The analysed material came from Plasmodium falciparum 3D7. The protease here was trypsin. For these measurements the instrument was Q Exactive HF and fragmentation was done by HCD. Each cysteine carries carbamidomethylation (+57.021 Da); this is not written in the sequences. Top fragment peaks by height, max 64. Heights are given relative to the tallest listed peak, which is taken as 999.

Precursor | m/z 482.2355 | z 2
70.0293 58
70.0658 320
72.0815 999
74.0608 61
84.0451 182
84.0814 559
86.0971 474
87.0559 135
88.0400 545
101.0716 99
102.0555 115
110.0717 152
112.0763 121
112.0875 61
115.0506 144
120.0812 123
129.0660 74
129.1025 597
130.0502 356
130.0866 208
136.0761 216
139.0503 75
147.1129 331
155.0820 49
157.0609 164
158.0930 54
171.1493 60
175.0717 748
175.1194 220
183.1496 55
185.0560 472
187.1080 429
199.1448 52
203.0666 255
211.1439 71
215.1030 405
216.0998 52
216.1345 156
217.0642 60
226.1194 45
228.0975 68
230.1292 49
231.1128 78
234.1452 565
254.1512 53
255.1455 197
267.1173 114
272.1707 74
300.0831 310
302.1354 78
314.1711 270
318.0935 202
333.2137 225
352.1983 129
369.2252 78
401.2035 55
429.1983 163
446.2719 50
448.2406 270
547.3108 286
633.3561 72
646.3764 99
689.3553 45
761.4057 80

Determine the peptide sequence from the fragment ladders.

Given a precursor m/z of 482.2355 and a charge of 2+, the neutral mass equals 962.456 Da.

y series, C-terminal residue first, counted from water plus a proton (19.018):
y1 147.1129: +128.0951 = K
y2 234.1452: +87.0323 = S
y3 333.2137: +99.0685 = V
y4 448.2406: +115.0269 = D
y5 547.3108: +99.0702 = V
y6 646.3764: +99.0656 = V
y7 761.4057: +115.0293 = D
From the last y ion up to MH+: 202.06 = a gap (could be A + M, or D + S, in either order)

b-ion series, N-terminus onward, starting at 1.007 (a proton):
b2 203.0666: +202.0593 = a gap (could be A + M, or D + S, in either order)
b3 318.0935: +115.0269 = D

Sequence with mass gaps: [202.0593]DVVDVSK.

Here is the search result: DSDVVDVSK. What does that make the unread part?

The gap of 202.0593 is DS, calculated 202.059.
The peptide's calculated mass is 962.456 Da.

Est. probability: 0.99
Peak annotations:
72.0815: immonium V
84.0814: immonium K-NH3
88.0400: a1
129.1025: y1-H2O
130.0866: y1-NH3
147.1129: y1
171.1493: int VV-CO
175.0717: a2
185.0560: b2-H2O
187.1080: int VS
199.1448: int VV
203.0666: b2
215.1030: int DV
216.1345: y2-H2O
234.1452: y2
300.0831: b3-H2O
302.1354: int SDV
314.1711: int DVV
318.0935: b3
333.2137: y3
401.2035: int SDVV
429.1983: int DVVD
448.2406: y4
547.3108: y5
646.3764: y6
761.4057: y7